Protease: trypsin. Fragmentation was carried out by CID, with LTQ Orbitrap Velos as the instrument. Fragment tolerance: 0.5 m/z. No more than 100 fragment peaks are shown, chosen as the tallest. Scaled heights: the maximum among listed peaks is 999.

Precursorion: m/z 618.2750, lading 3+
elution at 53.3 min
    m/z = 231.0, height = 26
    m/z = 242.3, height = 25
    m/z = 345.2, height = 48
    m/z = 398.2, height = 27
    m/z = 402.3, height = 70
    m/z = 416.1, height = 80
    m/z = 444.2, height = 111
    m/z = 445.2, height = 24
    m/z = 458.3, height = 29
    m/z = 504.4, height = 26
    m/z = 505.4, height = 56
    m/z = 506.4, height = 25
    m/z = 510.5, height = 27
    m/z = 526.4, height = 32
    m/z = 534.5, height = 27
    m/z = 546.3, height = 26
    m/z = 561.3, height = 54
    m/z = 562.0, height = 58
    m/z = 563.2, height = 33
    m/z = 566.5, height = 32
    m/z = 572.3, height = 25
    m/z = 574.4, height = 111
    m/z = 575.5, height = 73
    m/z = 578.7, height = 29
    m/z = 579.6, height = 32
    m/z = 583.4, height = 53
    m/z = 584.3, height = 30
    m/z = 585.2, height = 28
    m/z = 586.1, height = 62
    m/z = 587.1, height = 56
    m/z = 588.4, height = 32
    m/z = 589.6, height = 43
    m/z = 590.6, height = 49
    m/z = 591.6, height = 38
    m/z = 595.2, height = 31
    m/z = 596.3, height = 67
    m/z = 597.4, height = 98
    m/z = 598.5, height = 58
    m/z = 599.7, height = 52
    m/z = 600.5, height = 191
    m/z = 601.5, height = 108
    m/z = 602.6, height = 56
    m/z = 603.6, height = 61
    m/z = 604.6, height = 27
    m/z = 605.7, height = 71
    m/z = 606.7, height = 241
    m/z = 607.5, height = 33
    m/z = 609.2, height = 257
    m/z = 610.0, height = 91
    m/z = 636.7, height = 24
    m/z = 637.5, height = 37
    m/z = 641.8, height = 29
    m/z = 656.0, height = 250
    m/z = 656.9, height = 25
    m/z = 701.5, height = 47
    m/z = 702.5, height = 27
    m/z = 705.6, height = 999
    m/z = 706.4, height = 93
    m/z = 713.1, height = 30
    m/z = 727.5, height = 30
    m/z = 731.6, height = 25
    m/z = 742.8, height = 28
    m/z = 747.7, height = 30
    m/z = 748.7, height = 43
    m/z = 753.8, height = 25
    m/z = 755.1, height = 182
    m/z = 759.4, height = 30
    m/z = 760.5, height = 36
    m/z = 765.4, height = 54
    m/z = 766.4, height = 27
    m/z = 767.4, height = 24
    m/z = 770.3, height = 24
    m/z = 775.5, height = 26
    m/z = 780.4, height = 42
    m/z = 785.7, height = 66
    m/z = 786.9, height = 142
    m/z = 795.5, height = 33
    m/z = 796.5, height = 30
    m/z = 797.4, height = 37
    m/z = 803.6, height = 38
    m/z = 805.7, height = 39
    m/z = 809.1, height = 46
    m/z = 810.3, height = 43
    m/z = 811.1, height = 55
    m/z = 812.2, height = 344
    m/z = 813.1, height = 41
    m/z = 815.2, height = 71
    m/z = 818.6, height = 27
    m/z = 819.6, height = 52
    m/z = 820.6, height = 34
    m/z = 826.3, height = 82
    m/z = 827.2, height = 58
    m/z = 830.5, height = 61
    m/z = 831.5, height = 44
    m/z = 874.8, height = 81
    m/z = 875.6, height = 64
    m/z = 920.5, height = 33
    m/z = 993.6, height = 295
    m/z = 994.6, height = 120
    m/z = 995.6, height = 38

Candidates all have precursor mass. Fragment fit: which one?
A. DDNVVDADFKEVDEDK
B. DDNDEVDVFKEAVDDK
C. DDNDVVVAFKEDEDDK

Select A (DDNVVDADFKEVDEDK). Matched b and y ions: 14 for A, 9 for B and 7 for C.

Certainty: 99%
Peak assignments:
656.0: y11²⁺
705.6: y12²⁺
755.1: y13²⁺
812.2: y14²⁺
231.0: b2
345.2: b3
444.2: b4
826.3: b8-H2O
416.1: a4
445.2: b4 13C